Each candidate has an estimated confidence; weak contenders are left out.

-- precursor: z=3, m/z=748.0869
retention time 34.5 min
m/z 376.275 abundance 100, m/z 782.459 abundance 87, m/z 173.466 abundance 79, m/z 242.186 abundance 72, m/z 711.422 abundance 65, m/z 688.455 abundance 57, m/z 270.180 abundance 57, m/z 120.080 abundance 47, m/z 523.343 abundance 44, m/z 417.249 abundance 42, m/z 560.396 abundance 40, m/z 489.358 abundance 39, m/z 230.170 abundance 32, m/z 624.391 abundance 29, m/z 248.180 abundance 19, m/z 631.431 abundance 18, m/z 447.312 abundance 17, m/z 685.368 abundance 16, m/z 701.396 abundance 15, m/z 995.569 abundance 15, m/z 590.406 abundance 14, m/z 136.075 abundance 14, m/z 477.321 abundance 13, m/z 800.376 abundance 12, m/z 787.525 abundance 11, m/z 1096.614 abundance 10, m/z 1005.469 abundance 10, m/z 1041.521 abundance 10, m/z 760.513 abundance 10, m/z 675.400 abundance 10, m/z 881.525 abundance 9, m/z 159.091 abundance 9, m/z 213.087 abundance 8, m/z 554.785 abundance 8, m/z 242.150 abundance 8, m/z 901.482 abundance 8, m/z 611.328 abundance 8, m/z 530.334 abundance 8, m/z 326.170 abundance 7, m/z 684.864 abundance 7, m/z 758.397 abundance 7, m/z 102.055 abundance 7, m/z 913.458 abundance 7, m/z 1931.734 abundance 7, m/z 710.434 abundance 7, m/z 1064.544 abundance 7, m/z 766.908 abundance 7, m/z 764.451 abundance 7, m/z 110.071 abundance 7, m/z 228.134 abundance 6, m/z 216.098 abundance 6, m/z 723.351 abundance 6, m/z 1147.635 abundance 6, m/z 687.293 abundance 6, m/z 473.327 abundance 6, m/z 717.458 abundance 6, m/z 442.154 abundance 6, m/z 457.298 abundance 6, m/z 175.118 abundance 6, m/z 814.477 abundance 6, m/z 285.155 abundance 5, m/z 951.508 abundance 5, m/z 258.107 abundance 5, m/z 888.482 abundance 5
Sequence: AGESDINILQLETAVGAAIK[TMT6plex]
Certainty: confident
Mods: a TMT 6/10/11-plex tag on K20
Elemental formula: C95[13C]4H169N24[15N]O33
Share of listed intensity explained: 29%
Cleavages seen: 11 of 19
Protein match: UTP--glucose-1-phosphate uridylyltransferase (CTHT_0053750, G0SBJ0)
Neutral mass: 2241.239 Da
Stretches of unproven order: A1-E3, S4-N7, L11-A14
Assignments:
y(1)	376.275
y(5)	688.455
y(3)	560.396
y(2)	489.358
intact tag	230.170
y(4)	631.431
b(8)	800.376
y(6)	787.525
b(10)	1041.521
immonium E	102.055
b(9)	913.458
int AVG	228.134
b(7)	687.293
b(5)-H2O	442.154
b(3)	258.107

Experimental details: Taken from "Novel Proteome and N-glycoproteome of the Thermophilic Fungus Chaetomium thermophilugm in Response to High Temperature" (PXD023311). Sample origin: Thermochaetoides thermophila. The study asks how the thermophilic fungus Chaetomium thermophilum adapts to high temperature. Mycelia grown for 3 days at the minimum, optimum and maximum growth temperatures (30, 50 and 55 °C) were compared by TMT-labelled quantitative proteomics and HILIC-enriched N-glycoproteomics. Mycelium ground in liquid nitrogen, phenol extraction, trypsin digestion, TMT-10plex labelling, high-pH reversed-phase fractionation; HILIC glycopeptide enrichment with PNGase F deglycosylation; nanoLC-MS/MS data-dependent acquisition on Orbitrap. The sample: strain: CGMCC 3.17990; material: mycelium; medium: CCM medium; time: 3 days growth; temperature: 30, 50 and 55 °C mixed in one TMT set; fraction: 15. The peptides come from proteins digested with trypsin. Tandem mass spectra were obtained on Q Exactive Plus by means of HCD fragmentation.